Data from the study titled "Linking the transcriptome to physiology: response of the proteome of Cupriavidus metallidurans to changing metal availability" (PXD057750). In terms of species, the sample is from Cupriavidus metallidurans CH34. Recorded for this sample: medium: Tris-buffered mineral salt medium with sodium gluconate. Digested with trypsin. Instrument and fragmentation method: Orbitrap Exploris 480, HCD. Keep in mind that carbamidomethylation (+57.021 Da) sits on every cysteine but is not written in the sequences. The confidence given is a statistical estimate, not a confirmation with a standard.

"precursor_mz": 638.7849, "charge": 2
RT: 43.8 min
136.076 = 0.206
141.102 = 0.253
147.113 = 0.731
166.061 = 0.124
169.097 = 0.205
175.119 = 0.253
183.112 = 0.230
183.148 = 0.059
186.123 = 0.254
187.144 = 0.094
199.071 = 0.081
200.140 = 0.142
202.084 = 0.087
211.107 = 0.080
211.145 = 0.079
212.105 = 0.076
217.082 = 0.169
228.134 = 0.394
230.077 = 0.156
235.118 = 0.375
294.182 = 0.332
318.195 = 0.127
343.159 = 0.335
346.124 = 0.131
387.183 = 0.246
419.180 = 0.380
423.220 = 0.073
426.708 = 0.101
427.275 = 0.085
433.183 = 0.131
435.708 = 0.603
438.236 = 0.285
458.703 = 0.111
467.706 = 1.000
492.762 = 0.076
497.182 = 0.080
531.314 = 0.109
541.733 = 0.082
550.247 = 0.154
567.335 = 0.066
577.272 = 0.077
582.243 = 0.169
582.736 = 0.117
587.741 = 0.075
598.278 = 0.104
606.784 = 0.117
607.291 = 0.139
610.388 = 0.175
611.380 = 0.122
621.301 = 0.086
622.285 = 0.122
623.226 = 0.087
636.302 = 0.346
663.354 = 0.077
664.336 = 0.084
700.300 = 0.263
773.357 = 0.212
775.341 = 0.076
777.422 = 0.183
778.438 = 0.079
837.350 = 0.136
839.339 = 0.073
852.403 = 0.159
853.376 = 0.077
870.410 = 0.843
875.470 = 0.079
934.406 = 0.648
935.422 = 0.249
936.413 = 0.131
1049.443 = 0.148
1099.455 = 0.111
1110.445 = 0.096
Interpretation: INDPHM(+15.99)DGSFK, almost certain, 99%
Theoretical neutral mass: 1275.5554 Da; Mass error: -0.1 ppm; Explained intensity: 58%; Cleavages seen: 8 of 10; Species: Cupriavidus metallidurans; Measured neutral mass: 1275.555 Da; Residues the ladder does not order: M6-D7, G8-S9
Peaks accounted for: 467.706: y_8^2, 870.410: y_8-CH4SO, 147.113: y_1, 934.406: y_8, 435.708: y_8-CH4SO^2, 228.134: b_2, 419.180: y_7^2, 636.302: y_6-CH4SO, 343.159: b_3, 294.182: y_2, 438.236: y_4, 700.300: y_6, 387.183: y_7-CH4SO^2, 773.357: y_7-CH4SO, 582.243: y_10^2, 550.247: y_10-CH4SO^2, 1049.443: y_9, 200.140: a_2, 607.291: p-CH4SO^2 isotope, 837.350: y_7, 606.784: p-CH4SO^2, 458.703: y_8-H2O^2, 211.107: b_2-NH3, 497.182: int DPHM(+15.99), 577.272: b_5, 775.341: b_7-CH4SO, 839.339: b_7